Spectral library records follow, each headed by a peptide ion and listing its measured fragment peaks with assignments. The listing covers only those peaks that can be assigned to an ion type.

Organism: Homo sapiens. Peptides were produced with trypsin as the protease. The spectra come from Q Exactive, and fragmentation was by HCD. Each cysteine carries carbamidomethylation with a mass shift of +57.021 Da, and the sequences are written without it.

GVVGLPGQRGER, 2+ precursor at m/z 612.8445
86.097, 292 L/I immonium
101.071, 185 Q immonium
112.087, 74 R-NH3 immonium
129.103, 250 a2
157.097, 241 b2
175.119, 525 y1
211.144, 69 internal LP
256.165, 84 b3
285.193, 143 a4
313.187, 451 b4
361.183, 88 y3
391.699, 332 y7-NH3(2+)
398.276, 274 a5
400.214, 338 y7(2+)
426.271, 111 b5
456.753, 63 y8(2+)
485.264, 152 y9(2+)
526.287, 49 y10-NH3(2+)
534.799, 239 y10(2+)
603.838, 227 parent-H2O(2+)
604.336, 253 parent-NH3(2+)
625.304, 67 internal PGQRGE
685.339, 55 y6-NH3
782.391, 999 y7-NH3
799.417, 493 y7
895.477, 52 y8-NH3
952.496, 304 y9-NH3
969.523, 125 y9
1022.576, 121 a11
1050.571, 268 b11
1068.583, 162 y10
Confidence in the match: 0.99